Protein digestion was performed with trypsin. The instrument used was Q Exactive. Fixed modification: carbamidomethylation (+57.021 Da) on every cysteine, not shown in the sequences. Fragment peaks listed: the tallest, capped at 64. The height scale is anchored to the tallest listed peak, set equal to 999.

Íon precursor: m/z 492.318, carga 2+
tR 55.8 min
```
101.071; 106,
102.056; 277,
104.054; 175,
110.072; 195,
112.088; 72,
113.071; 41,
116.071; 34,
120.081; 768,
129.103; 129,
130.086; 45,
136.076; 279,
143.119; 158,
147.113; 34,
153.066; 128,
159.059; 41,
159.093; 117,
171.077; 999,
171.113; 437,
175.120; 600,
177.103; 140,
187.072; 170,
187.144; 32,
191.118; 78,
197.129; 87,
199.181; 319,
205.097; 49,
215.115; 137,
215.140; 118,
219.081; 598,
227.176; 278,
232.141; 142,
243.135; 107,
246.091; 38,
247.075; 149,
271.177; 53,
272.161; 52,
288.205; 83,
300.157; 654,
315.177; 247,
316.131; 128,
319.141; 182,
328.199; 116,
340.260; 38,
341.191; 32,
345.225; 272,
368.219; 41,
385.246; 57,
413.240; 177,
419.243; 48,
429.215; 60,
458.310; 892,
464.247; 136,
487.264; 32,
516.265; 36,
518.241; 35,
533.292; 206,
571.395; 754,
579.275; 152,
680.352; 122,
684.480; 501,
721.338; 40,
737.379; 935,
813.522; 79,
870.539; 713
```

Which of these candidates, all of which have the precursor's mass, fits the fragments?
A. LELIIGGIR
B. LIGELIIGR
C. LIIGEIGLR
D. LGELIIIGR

Answer: D

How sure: secure
Peaks accounted for: {"102.056": "imm. E", "112.088": "imm. R-NH3", "143.119": "a2", "171.113": "b2", "175.120": "y1", "187.072": "int(GE)", "199.181": "int(LI-CO)", "215.115": "y2-NH3", "215.140": "int(EL-CO)", "227.176": "int(LI)", "232.141": "y2", "243.135": "int(EL)", "272.161": "a3", "300.157": "b3", "328.199": "y3-NH3", "340.260": "int(LII)", "345.225": "y3", "385.246": "a4", "413.240": "b4", "458.310": "y4", "571.395": "y5", "684.480": "y6", "813.522": "y7", "870.539": "y8"}
Apparently also in the isolation window: DMGFNMLR (2+), giving b2 247.075, y2 288.205, y3 419.243, y4 533.292, y5 680.352, y6 737.379